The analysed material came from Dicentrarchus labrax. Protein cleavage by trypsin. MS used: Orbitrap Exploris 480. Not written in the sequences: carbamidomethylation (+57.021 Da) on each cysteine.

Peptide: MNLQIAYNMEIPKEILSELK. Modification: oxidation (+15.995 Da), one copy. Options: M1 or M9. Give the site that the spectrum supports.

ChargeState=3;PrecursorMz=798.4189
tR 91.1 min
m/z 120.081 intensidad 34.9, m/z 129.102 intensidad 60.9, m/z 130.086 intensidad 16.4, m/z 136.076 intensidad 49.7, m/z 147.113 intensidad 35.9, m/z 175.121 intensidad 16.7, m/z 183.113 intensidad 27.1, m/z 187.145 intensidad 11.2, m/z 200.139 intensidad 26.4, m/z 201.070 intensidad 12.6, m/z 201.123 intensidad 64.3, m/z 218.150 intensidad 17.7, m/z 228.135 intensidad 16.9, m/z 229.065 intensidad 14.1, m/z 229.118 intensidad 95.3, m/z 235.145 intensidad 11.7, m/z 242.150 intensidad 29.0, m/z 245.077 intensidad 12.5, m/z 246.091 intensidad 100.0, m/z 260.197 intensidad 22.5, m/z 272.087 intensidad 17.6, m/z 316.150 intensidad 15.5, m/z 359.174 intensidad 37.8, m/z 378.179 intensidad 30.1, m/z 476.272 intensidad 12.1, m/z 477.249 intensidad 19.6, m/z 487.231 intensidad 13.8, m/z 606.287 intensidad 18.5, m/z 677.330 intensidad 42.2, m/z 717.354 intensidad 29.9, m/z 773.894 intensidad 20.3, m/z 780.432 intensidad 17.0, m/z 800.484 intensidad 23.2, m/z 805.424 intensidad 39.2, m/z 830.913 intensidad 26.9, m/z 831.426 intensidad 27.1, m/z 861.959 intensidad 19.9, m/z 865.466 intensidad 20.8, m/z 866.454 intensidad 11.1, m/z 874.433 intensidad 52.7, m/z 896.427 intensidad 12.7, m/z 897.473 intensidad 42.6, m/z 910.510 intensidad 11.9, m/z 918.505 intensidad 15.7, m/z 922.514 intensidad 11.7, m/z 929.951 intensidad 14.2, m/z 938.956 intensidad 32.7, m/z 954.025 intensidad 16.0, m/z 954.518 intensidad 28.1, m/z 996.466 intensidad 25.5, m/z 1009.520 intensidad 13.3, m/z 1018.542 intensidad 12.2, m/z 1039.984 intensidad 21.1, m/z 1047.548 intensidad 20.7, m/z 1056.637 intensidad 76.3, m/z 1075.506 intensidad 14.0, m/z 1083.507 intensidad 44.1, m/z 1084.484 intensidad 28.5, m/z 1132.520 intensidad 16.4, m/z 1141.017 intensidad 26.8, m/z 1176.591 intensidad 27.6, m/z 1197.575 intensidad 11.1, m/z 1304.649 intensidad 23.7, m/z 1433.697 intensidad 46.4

The position is M9, as in MNLQIAYNM(ox)EIPKEILSELK. Ion evidence (b2 at 246.091, b3 at 359.174 and y15 2+ at 897.473) fits M9, not M1.

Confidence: 99%
Matched peaks:
  147.113 y1
  260.197 y2
  476.272 y4
  1056.637 y9
  780.432 y13 2+
  861.959 y14 2+
  897.473 y15 2+
  954.025 y16 2+
  246.091 b2
  359.174 b3
  487.231 b4
  129.102 y1-H2O
  130.086 y1-NH3
  1009.520 y17-NH3 2+
  229.065 b2-NH3
  136.076 imm. Y
  954.518 y16 2+ M+1
Probably mixed in: IDSSDESNIEQEEIKAEVCAK (3+, m/z 798.70): y2 218.150, b2 229.118, b3 316.150, y3 378.179, y4 477.249, y6 677.330, y7 805.424, y8 918.505, y9 1047.548, y10 1176.591, y11 1304.649, y12 1433.697